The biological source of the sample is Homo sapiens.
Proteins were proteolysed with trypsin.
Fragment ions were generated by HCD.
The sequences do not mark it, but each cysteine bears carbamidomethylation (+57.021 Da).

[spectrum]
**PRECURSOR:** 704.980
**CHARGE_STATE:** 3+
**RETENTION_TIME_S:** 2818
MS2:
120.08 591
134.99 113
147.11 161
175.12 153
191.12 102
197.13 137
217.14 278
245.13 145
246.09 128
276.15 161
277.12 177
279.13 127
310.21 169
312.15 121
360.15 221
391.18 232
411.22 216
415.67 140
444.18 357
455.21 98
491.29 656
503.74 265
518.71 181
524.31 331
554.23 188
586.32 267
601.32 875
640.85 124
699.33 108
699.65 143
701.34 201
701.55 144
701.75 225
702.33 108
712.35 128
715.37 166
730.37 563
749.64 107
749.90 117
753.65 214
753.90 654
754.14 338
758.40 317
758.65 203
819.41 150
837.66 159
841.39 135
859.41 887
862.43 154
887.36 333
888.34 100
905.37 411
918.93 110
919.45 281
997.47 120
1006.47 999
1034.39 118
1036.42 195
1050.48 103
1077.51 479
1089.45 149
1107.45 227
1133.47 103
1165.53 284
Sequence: MNAQ(+0.98)ETATGMAFEEPIDEK, probability 0.80; alternatively MN(+0.98)AQETATGMAFEEPIDEK, probability 0.05
Organism: Homo sapiens
Ions assigned (first sequence): 120.08 F immonium, 147.11 y1, 246.09 b2, 276.15 y2, 277.12 internal FE, 391.18 y3, 503.74 y8^2+, 601.32 y5, 712.35 y6-H2O, 730.37 y6, 859.41 y7, 887.36 b9-H2O, 888.34 b9-NH3, 905.37 b9, 1006.47 y8, 1036.42 b10, 1077.51 y9, 1107.45 b11
Further peaks fit a co-eluting peptide: MIDMGFEPDVQK, charge 2, m/z 705.33; its peaks: 245.13 b2, 586.32 y5, 715.37 y6, 862.43 y7, 919.45 y8, 1165.53 y10